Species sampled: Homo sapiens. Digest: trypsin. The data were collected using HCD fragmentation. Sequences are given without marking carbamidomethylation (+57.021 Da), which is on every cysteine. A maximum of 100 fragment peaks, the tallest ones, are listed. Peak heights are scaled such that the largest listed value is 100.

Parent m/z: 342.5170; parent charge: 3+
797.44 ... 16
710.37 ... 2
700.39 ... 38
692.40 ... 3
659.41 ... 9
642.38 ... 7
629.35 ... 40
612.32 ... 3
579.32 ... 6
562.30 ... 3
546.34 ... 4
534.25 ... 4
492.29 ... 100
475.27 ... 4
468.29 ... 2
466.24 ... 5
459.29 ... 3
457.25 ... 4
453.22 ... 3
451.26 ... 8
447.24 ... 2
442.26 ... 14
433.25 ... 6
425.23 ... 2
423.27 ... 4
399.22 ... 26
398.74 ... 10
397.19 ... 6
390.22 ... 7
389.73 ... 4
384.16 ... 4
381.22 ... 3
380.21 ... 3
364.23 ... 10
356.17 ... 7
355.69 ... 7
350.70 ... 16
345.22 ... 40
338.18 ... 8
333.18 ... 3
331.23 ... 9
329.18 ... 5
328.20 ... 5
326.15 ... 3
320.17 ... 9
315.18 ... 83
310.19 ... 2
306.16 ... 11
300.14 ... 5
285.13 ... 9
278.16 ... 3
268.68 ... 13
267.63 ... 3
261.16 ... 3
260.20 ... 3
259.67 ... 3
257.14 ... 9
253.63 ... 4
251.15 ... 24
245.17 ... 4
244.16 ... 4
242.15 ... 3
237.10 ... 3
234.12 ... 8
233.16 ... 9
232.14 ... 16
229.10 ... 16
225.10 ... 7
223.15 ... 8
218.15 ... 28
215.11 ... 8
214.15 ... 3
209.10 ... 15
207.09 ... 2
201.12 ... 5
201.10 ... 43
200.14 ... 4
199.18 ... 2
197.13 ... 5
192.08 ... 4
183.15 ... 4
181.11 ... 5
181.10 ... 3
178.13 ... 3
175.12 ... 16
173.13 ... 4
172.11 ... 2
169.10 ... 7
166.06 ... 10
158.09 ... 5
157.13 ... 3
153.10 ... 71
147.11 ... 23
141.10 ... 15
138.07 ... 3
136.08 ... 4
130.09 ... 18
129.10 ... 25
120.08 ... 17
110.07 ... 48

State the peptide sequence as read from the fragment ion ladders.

At charge 3+, a precursor m/z of 342.5170 gives a neutral mass of 1024.529 Da.

y-ion series, C-terminus onward, starting at 19.018 (water plus a proton):
y1 175.12: +156.10 = R
y2 232.14: +57.02 = G
y3 345.22: +113.08 = L/I
y4 492.29: +147.07 = F
y5 629.35: +137.06 = H
y6 700.39: +71.04 = A
y7 797.44: +97.05 = P
The whole peptide (MH+) lies 228.10 above the last y ion, matching a gap (could be D + L/I, or E + V, or M + P, or N + N, in either order)

From the N-terminus, the b series, with one proton (1.007) as its origin:
b2 229.10: +228.09 = a gap (could be D + L/I, or E + V, or M + P, or N + N, in either order)
b3 326.15: +97.05 = P
b4 397.19: +71.04 = A
b5 534.25: +137.06 = H

Together the steps give [228.09 Da]PAHFLGR, with each open stretch written as its mass. L stands for leucine or isoleucine, which have the same mass.

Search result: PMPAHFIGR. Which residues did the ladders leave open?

PM accounts for the 228.09 gap (calc. 228.093).
Peptide mass: 1024.528 Da (calculated).

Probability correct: 99%
Marked peaks: y4 at 492.29 | y5^2 at 315.18 | H immonium at 110.07 | a2 at 201.10 | y5 at 629.35 | y3 at 345.22 | y6 at 700.39 | y7^2 at 399.22 | F immonium at 120.08 | y1 at 175.12 | y2 at 232.14 | y7 at 797.44 | y6^2 at 350.70 | b2 at 229.10 | int. AH at 209.10 | int. PA-28 at 141.10 | int. PAH at 306.16 | int. FI-28 at 233.16 | int. HF at 285.13 | int. HF-28 at 257.14 | y2-17 at 215.11 | int. AHF at 356.17 | int. PA at 169.10 | b4 at 397.19 | int. MPA at 300.14 | int. AH-28 at 181.11 | y1-17 at 158.09 | y3-17 at 328.20 | b5 at 534.25 | y4-17 at 475.27 | b3 at 326.15 | y5-17 at 612.32 | int. PAHF at 453.22 | b5^2 at 267.63 | int. FI at 261.16